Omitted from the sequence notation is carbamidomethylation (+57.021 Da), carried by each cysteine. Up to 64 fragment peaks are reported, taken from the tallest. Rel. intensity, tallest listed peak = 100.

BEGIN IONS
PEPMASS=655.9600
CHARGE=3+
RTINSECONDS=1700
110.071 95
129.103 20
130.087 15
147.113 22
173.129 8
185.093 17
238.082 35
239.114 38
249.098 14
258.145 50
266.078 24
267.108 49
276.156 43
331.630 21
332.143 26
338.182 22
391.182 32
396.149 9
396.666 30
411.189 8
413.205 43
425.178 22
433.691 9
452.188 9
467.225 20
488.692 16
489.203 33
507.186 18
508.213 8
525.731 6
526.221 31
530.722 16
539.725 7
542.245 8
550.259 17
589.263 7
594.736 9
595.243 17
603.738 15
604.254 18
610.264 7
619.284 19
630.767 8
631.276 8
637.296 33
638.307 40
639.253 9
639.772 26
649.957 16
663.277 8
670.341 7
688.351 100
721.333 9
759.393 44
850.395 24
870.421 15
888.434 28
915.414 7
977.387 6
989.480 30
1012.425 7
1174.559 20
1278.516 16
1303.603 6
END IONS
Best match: HETSAHEGQTEAPSIDEK (very likely, 90%)
Chemical formula: C80H124N24O34
Explained intensity: 73%
Taxon: Homo sapiens
Precursor neutral mass: 1964.858 Da
Order taken from the database: H1-E2, T3-A5, P13-I15
Marked peaks: 110.071 is imm. H | 129.103 is y1-H2O | 130.087 is y1-NH3 | 147.113 is y1 | 185.093 is int(PS) | 239.114 is a2 | 249.098 is b2-H2O | 258.145 is y2-H2O | 267.108 is b2 | 276.156 is y2 | 332.143 is b6^2 | 391.182 is y3 | 396.666 is b7^2 | 413.205 is int(PSID) | 425.178 is b8^2 | 452.188 is int(HEGQ) | 489.203 is b9^2 | 508.213 is b5-H2O | 526.221 is b5 | 530.722 is b10-H2O^2 | 539.725 is b10^2 | 542.245 is int(PSIDE) | 550.259 is y10-H2O^2 | 595.243 is b11-H2O^2 | 604.254 is b11^2 | 630.767 is b12-H2O^2 | 639.772 is b12^2 | 649.957 is p-H2O^3 | 663.277 is b6 | 670.341 is y6-H2O | 688.351 is y6 | 759.393 is y7 | 850.395 is y16^2 | 870.421 is y8-H2O | 888.434 is y8 | 989.480 is y9 | 1174.559 is y11 | 1278.516 is b12 | 1303.603 is y12

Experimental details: The specimen is from Homo sapiens. Dissociation method: HCD.